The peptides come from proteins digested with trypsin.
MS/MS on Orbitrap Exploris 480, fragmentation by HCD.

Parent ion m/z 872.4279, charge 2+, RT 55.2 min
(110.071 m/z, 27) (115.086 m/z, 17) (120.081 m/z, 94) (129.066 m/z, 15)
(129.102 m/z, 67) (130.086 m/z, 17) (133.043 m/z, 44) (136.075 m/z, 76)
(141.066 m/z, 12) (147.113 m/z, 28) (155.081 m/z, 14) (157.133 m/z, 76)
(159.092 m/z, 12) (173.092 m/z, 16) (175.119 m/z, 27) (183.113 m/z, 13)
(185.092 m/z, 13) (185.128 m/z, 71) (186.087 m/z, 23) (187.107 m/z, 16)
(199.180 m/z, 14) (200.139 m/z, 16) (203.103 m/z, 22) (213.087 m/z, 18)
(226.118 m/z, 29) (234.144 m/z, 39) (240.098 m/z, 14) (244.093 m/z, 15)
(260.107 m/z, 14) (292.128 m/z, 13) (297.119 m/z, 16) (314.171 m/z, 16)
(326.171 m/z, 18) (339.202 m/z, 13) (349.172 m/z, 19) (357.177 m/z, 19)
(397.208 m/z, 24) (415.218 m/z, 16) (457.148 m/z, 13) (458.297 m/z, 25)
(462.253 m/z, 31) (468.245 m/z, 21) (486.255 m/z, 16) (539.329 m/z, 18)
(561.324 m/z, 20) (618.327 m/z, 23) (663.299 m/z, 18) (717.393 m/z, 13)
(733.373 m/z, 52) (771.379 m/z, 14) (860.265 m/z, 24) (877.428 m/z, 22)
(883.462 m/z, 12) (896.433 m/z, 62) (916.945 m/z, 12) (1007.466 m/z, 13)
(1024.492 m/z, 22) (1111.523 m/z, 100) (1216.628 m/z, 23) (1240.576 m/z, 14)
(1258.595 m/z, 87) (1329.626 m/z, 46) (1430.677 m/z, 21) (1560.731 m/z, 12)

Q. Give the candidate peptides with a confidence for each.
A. ALETAFSQYGDVLDSK [99%]

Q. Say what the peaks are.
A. 147.113 [y1+], 234.144 [y2+], 349.172 [y3+], 462.253 [y4+], 561.324 [y5+], 733.373 [y7+], 896.433 [y8+], 1024.492 [y9+], 1111.523 [y10+], 1258.595 [y11+], 1329.626 [y12+], 1430.677 [y13+], 185.128 [b2+], 314.171 [b3+], 415.218 [b4+], 486.255 [b5+], 129.102 [y1-H2O+], 130.086 [y1-NH3+], 1007.466 [y9-NH3+], 1240.576 [y11-H2O+], 397.208 [b4-H2O+], 468.245 [b5-H2O+], 157.133 [a2+], 155.081 [TA-H2O internal], 173.092 [TA internal], 292.128 [QY internal], 120.081 [imm F], 136.075 [imm Y]